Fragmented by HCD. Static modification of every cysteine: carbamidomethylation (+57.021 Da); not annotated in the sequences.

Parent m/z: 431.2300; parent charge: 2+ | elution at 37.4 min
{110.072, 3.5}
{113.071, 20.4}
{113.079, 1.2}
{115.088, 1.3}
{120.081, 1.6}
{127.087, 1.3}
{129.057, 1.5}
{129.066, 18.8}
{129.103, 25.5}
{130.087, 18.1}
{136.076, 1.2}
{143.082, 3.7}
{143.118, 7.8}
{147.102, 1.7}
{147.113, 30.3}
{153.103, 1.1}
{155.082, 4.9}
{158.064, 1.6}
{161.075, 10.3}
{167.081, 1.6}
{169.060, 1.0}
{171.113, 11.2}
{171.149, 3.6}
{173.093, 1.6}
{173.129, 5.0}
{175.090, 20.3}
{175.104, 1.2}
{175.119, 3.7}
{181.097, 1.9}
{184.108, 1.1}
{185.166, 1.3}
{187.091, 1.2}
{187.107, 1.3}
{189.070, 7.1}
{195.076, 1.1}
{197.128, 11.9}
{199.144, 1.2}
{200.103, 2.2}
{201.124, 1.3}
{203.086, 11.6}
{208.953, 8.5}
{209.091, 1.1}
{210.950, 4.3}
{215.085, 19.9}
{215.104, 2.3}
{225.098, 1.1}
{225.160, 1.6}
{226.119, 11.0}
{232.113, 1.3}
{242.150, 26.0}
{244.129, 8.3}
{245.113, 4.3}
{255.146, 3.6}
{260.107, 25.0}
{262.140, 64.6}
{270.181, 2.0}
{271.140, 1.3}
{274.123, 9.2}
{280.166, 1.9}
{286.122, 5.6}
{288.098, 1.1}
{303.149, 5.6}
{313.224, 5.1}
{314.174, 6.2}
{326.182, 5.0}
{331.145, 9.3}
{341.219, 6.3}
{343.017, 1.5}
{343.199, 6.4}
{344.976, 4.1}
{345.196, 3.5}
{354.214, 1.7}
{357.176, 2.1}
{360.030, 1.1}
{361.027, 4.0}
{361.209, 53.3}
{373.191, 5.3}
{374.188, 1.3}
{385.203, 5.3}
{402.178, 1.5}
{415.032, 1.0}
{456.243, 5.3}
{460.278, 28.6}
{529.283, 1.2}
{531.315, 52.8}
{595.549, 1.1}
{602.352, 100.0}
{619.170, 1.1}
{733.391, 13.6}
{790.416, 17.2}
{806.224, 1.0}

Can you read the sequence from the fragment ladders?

The precursor, m/z 431.2300 with charge state 2+, has neutral mass 860.445 Da.

y ladder as read from the C-terminus, with water plus a proton (19.018) as the base:
y1 147.113: +128.095 = K
y2 262.140: +115.027 = D
y3 361.209: +99.069 = V
y4 460.278: +99.069 = V
y5 531.315: +71.037 = A
y6 602.352: +71.037 = A
y7 733.391: +131.039 = M
y8 790.416: +57.025 = G
What remains between the final y ion and the whole peptide (MH+)? 71.04 = A

b-ion series, N-terminus onward, starting at 1.007 (a proton):
b ion 129.066: +128.059 = a gap (could be Q, or A + G, in either order)
b ion 260.107: +131.041 = M
b ion 331.145: +71.038 = A
b ion 402.178: +71.033 = A

Answer: the peptide is AGMAAVVDK, with calculated mass 860.443 Da.

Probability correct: 99%
Fragment matches:
- 115.088: internal AA-CO
- 129.066: b2
- 129.103: y1-H2O
- 130.087: y1-NH3
- 143.082: internal AA
- 143.118: internal AV-CO
- 147.113: y1
- 161.075: internal GM-CO
- 171.113: internal AV
- 171.149: internal VV-CO
- 175.090: internal MA-CO
- 187.107: internal VD-CO
- 189.070: internal GM
- 199.144: internal VV
- 203.086: internal MA
- 215.104: internal VD
- 232.113: a3
- 242.150: internal AAV
- 244.129: y2-H2O
- 245.113: y2-NH3
- 260.107: b3
- 262.140: y2
- 270.181: internal AVV
- 274.123: internal MAA
- 303.149: a4
- 314.174: internal VVD
- 331.145: b4
- 341.219: internal AAVV
- 343.199: y3-H2O
- 361.209: y3
- 373.191: internal MAAV
- 374.188: a5
- 402.178: b5
- 460.278: y4
- 531.315: y5
- 602.352: y6
- 733.391: y7
- 790.416: y8